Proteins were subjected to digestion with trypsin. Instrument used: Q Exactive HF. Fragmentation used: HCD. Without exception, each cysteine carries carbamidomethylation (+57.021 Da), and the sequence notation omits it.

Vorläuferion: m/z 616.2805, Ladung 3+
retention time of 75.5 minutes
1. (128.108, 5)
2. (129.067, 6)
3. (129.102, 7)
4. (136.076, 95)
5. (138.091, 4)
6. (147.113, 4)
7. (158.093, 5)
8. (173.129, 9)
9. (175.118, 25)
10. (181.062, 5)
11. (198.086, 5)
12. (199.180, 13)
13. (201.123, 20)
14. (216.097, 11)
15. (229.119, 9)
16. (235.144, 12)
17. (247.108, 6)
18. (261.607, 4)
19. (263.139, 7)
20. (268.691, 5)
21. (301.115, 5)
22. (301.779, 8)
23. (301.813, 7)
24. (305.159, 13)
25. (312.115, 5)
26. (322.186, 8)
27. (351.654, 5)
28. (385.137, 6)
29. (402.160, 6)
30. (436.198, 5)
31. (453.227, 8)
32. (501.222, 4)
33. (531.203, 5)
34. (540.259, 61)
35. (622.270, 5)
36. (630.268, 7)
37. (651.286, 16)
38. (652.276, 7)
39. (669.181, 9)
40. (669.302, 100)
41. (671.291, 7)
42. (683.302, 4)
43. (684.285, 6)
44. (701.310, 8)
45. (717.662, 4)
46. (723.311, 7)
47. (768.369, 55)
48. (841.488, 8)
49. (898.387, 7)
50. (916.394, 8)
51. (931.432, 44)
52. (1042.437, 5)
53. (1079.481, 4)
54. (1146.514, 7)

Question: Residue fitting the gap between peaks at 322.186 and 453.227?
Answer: For a gap of 131.041, the match is methionine (M), with residue mass 131.040.

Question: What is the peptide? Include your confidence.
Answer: VTGNEEASQYVESMFR
Confidence in the match: 0.99
Other possibilities: none close

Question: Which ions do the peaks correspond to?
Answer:
- 175.12: y1 +R
- 322.19: y2 +F
- 453.23: y3 +M
- 540.26: y4 +S
- 669.30: y5 +E
- 768.37: y6 +V
- 931.43: y7 +Y
- 1146.51: y9 +SQ
- 201.12: b2 +VT
- 630.27: b6
- 701.31: b7 +A
- 916.39: b9 +SQ
- 158.09: y1-NH3
- 305.16: y2-NH3
- 436.20: y3-NH3
- 651.29: y5-H2O
- 652.28: y5-NH3
- 683.30: b7-H2O
- 684.29: b7-NH3
- 898.39: b9-H2O
- 173.13: a2
- 198.09: internal SQ-H2O
- 216.10: internal SQ
- 229.12: internal VE
- 235.14: internal YV-CO
- 263.14: internal YV
- 301.12: internal GNE
- 402.16: internal TGNE
- 136.08: imm. Y

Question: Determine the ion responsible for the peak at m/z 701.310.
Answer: m/z 701.310 is assigned as b7, that is, the first 7 residues (VTGNEEA), charge 1+.

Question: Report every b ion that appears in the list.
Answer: b2, b6, b7 and b9.

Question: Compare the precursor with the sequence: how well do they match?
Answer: Calc. m/z 616.2807, error -0.4 ppm.

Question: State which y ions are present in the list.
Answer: y1, y2, y3, y4, y5, y6, y7 and y9.